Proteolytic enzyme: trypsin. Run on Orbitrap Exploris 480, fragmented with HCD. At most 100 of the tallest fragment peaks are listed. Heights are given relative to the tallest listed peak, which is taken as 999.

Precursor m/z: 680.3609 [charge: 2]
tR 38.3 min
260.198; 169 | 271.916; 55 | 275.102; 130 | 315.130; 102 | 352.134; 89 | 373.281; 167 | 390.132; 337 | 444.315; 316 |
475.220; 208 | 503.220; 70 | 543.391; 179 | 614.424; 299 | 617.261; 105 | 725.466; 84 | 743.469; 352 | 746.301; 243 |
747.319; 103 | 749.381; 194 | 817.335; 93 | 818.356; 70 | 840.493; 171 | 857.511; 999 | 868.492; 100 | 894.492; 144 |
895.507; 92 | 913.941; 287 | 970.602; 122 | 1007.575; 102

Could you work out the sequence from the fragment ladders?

The precursor at m/z 680.3609 with charge 2+ has a neutral mass of 1358.707 Da.

y ladder as read from the C-terminus, with water plus a proton (19.018) as the base:
y2 260.198: +241.180 = possibly K + L/I (order not shown)
y3 373.281: +113.083 = L/I
y4 444.315: +71.034 = A
y5 543.391: +99.076 = V
y6 614.424: +71.033 = A
y7 743.469: +129.045 = E
y8 857.511: +114.042 = N
y9 970.602: +113.091 = L/I
End of the y ladder to MH+: 389.11 = a gap (residues unknown)

In the b series, reading runs from the N-terminus and begins at a proton (1.007):
b ion 275.102: +274.095 = a gap (residues unknown)
b ion 390.132: +115.030 = D
b ion 503.220: +113.088 = L/I
b ion 617.261: +114.041 = N
b ion 746.301: +129.040 = E
b ion 817.335: +71.034 = A

Reading, N- to C-terminus: [274.095 Da]DLNEAVAL[241.180 Da] (unresolved stretches are given as masses). L is written for L/I.

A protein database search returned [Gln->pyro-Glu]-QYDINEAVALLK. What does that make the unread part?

[Gln->pyro-Glu]-QY weighs 274.095, for the gap of 274.095.
LK weighs 241.179, for the gap of 241.180.
Whole peptide: calculated 1358.708 Da, measured 1358.707.

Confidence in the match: secure
Fragment ions:
- y2, 260.198
- b2, 275.102
- internal NEA, 315.130
- y3, 373.281
- b3, 390.132
- y4, 444.315
- a4, 475.220
- b4, 503.220
- y5, 543.391
- y6, 614.424
- b5, 617.261
- y7-H2O, 725.466
- y7, 743.469
- b6, 746.301
- b7, 817.335
- y8-NH3, 840.493
- y8, 857.511
- y9, 970.602